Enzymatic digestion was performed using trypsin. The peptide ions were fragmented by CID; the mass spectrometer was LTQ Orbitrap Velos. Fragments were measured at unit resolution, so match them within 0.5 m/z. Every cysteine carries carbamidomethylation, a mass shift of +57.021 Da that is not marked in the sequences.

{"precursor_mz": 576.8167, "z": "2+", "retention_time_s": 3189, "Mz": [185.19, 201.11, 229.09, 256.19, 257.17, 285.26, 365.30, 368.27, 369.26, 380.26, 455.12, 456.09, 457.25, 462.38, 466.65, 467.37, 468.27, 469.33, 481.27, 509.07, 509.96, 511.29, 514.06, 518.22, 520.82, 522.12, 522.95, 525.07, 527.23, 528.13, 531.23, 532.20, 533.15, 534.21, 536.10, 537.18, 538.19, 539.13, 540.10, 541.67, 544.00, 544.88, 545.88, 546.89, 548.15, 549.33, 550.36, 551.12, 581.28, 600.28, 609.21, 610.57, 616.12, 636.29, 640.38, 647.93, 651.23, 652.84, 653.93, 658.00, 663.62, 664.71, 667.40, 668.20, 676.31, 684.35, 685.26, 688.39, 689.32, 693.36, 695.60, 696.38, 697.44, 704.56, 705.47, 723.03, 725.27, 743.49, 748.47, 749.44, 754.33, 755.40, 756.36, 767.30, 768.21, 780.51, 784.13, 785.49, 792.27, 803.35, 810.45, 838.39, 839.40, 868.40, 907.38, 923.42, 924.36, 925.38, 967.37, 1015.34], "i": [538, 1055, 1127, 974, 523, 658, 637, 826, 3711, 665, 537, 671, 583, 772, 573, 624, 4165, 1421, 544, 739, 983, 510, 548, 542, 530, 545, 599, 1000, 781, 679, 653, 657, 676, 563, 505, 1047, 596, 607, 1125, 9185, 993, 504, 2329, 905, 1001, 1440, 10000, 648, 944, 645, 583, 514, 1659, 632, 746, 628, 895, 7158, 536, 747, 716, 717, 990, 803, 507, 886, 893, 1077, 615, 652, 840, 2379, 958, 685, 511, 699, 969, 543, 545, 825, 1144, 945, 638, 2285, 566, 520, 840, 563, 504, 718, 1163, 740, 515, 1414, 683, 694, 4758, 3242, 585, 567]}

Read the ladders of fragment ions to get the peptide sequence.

The precursor at m/z 576.8167 with charge 2+ has a neutral mass of 1151.619 Da.

y series | from C-terminus | start H2O + H+ (19.018):
y? 185.19: +166.17 = unidentified residues
y? 256.19: +71.00 = A
y? 369.26: +113.07 = L/I
y? 468.27: +99.01 = V
y? 581.28: +113.01 = L/I
y? 696.38: +115.10 = D
y? 810.45: +114.07 = N
y? 924.36: +113.91 = N
MH+ - last y ion: 228.27 = a gap that may be D + L/I, or E + V, or M + P, or N + N (this step gives no order)

b series, N-terminal residue first, counted from a proton (1.007):
b2 229.09: +228.08 = a gap that may be D + L/I, or E + V, or M + P, or N + N (this step gives no order)
b? 685.26: +456.17 = unidentified residues

So far the sequence reads [228.08]NNDLVLA[166.17], with masses in place of the unread parts. Each L may be isoleucine.

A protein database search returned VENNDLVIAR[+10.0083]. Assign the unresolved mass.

The gap of 228.08 is VE, calculated 228.111.
The gap of 166.17 is R[+10.0083], calculated 166.109.
Calculated mass 1151.617 Da; observed 1151.619 Da.

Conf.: 99%
Interpreted peaks: y8 at 924.36; y4 at 468.27; y3 at 369.26; y8+i at 925.38; y6 at 696.38; b7-17 at 767.30; y4+i at 469.33; y7 at 810.45; b2 at 229.09; a2 at 201.11; y2 at 256.19; y6+i at 697.44; y5 at 581.28; b6 at 685.26; b7-17+i at 768.21; y1 at 185.19